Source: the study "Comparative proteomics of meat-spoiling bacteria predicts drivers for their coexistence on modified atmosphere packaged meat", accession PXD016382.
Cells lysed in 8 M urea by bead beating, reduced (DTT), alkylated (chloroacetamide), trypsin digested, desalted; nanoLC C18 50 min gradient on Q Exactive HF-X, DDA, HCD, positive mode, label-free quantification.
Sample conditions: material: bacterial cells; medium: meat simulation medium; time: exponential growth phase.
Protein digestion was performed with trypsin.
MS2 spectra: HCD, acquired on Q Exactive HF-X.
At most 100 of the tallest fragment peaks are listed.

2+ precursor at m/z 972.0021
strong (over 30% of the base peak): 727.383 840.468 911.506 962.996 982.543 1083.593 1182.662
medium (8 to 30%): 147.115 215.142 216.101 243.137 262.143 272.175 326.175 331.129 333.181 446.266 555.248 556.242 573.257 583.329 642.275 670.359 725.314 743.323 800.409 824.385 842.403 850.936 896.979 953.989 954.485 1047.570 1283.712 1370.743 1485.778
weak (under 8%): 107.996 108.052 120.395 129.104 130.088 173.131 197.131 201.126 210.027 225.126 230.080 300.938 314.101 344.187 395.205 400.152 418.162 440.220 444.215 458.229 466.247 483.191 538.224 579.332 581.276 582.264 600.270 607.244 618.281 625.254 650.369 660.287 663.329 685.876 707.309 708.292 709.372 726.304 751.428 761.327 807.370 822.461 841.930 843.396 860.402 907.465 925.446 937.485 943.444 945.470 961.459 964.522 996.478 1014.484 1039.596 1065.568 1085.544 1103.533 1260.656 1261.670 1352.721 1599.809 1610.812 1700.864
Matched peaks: 147.115 -> y1 +K, 262.143 -> y2 +D, 333.181 -> y3 +A, 446.266 -> y4 +I, 583.329 -> y5 +H, 670.359 -> y6 +S, 727.383 -> y7 +G, 840.468 -> y8 +I, 911.506 -> y9 +A, 982.543 -> y10 +A, 1083.593 -> y11 +T, 1182.662 -> y12 +V, 1283.712 -> y13 +T, 1370.743 -> y14 +S, 685.876 -> y14^2+, 1485.778 -> y15 +D, 1599.809 -> y16 +N, 800.409 -> y16^2+, 1700.864 -> y17 +T, 850.936 -> y17^2+, 243.137 -> b2 +EL, 344.187 -> b3 +T, 458.229 -> b4 +N, 573.257 -> b5 +D, 660.287 -> b6 +S, 860.402 -> b8 +TV, 961.459 -> b9 +T, 1103.533 -> b11 +AA, 1610.812 -> b16, 129.104 -> y1-H2O, 130.088 -> y1-NH3, 709.372 -> y7-H2O, 822.461 -> y8-H2O, 1352.721 -> y14-H2O, 841.930 -> y17-H2O^2+, 225.126 -> b2-H2O, 326.175 -> b3-H2O, 440.220 -> b4-H2O, 555.248 -> b5-H2O, 642.275 -> b6-H2O, 743.323 -> b7-H2O, 842.403 -> b8-H2O, 943.444 -> b9-H2O, 1014.484 -> b10-H2O, 215.142 -> a2, 962.996 -> precursor-H2O^2+, 173.131 -> internal TV-CO, 201.126 -> internal TV, 216.101 -> internal TN, 230.080 -> internal ND, 331.129 -> internal TND, 418.162 -> internal TNDS, 444.215 -> internal LTND
Match: ELTNDSTVTAAIGSHIADK, near certain, 99%
Mods: none
Molecular formula: C81H135N23O32
Mass error: +13.0 ppm
Matched intensity: 76%
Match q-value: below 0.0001
Species: Leuconostoc gelidum